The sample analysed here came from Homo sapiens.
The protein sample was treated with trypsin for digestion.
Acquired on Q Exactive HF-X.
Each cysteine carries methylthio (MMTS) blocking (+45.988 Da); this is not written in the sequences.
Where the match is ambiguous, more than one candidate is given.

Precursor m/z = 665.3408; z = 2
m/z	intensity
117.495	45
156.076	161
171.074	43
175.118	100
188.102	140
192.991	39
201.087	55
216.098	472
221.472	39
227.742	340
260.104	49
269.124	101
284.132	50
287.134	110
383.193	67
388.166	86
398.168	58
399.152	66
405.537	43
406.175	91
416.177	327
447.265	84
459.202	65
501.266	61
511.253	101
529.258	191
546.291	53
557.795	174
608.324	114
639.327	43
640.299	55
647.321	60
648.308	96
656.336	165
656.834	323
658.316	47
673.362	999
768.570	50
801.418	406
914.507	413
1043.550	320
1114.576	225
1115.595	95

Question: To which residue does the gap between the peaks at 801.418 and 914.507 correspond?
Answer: gap=113.089; residue=leucine or isoleucine (L/I); residue mass=113.084

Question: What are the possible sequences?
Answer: {"NTAELQPESGKR": 0.99}

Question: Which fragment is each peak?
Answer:
175.118 → y1
447.265 → y4
673.362 → y6
801.418 → y7
914.507 → y8
1043.550 → y9
1114.576 → y10
557.795 → y10^2+
608.324 → y11^2+
216.098 → b2
287.134 → b3
416.177 → b4
529.258 → b5
269.124 → b3-H2O
398.168 → b4-H2O
399.152 → b4-NH3
511.253 → b5-H2O
640.299 → b6-NH3
188.102 → a2
501.266 → a5
656.336 → prec-H2O^2+
656.834 → prec-NH3^2+
201.087 → internal AE

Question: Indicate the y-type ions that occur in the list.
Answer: y1, y4, y6, y7, y8, y9, y10 and y11.